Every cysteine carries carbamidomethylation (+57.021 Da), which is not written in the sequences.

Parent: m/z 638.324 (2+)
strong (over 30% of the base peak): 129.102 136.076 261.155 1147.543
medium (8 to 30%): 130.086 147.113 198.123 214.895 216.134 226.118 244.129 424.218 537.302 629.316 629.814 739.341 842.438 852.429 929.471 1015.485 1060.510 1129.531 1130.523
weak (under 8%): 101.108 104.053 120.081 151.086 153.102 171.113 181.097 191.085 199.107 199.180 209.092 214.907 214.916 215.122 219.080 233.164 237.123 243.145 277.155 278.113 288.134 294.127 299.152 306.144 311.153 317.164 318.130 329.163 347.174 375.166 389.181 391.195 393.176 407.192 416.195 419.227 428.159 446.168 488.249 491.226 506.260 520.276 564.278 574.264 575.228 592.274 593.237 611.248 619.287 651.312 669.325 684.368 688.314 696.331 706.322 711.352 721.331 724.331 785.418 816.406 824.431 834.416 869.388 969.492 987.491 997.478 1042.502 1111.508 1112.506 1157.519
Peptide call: KSMSGTFLYNK, probability 99%
Modified residues: none
Molecular formula: C57H90N14O17S
Theoretical neutral mass: 1274.6329 Da
Explained intensity: 81%
Cleavages seen: 10 of 10
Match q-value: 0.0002
Precursor neutral mass: 1274.633 Da
Stretches of unproven order: none
Peak identities: 147.113 is y1 +K; 261.155 is y2 +N; 424.218 is y3 +Y; 537.302 is y4 +L; 684.368 is y5 +F; 785.418 is y6 +T; 842.438 is y7 +G; 929.471 is y8 +S; 1060.510 is y9 +M; 1147.543 is y10 +S; 216.134 is b2 +KS; 347.174 is b3 +M; 491.226 is b5 +SG; 592.274 is b6 +T; 739.341 is b7 +F; 852.429 is b8 +L; 1015.485 is b9 +Y; 1129.531 is b10 +N; 129.102 is y1-H2O; 130.086 is y1-NH3; 243.145 is y2-H2O; 244.129 is y2-NH3; 407.192 is y3-NH3; 520.276 is y4-NH3; 824.431 is y7-H2O; 1042.502 is y9-H2O; 1130.523 is y10-NH3; 198.123 is b2-H2O; 199.107 is b2-NH3; 329.163 is b3-H2O; 416.195 is b4-H2O; 574.264 is b6-H2O; 721.331 is b7-H2O; 834.416 is b8-H2O; 997.478 is b9-H2O; 1112.506 is b10-NH3; 101.108 is a1; 564.278 is a6; 711.352 is a7; 987.491 is a9; 629.316 is precursor-H2O^2; 629.814 is precursor-NH3^2; 191.085 is int SM-CO; 219.080 is int SM; 277.155 is int LY; 278.113 is int YN; 288.134 is int GTF-H2O; 306.144 is int GTF; 391.195 is int LYN; 393.176 is int SGTF; 419.227 is int GTFL; 104.053 is immonium M; 120.081 is immonium F; 136.076 is immonium Y

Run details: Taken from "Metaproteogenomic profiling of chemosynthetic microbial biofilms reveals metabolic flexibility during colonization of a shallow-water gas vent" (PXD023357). Proteolysis was carried out with trypsin.